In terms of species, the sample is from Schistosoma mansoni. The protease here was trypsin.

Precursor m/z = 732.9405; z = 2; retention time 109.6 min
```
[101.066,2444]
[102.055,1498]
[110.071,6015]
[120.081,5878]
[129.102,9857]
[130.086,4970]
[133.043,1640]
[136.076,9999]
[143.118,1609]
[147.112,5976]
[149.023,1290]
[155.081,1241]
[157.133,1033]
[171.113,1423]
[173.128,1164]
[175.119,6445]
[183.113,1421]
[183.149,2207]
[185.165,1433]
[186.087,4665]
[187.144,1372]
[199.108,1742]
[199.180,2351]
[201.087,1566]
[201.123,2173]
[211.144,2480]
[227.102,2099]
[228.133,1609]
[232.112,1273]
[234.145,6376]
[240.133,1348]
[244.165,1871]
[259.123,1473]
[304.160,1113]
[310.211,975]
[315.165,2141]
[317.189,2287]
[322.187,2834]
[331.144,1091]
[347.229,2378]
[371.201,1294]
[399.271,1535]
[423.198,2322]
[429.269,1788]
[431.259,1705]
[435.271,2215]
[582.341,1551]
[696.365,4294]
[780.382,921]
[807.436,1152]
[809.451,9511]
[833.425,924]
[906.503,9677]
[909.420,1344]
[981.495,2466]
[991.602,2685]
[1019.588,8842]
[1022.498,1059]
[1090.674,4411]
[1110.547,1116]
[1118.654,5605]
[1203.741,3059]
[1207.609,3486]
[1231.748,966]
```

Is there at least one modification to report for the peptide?
No, none.

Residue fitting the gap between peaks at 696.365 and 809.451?
With a residue mass of 113.084, leucine or isoleucine (L/I) matches the gap of 113.086.

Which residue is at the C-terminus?
Lysine (K).

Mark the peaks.
102.055 (E immonium); 129.102 (y1-18); 130.086 (y1-17); 147.112 (y1); 234.145 (y2); 310.211 (int. PLV); 347.229 (y3); 371.201 (b3); 429.269 (y4-17); 696.365 (b6); 809.451 (b7); 906.503 (b8); 1019.588 (b9); 1118.654 (b10); 1203.741 (a11); 1231.748 (b11)

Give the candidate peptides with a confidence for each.
VDRVPELPLVLSK
Certainty: very high, 99%

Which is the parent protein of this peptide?
Putative 60s ribosomal protein L4 (G4VJ35), residues 144 to 156 (not unique: other genes encoding it, 2).

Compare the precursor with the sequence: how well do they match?
Theory gives m/z 732.9429; the error is then -3.2 ppm.

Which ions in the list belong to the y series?
y1, y2 and y3.

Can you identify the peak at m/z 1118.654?
m/z 1118.654, ion b10, the first 10 residues (VDRVPELPLV), charge 1+.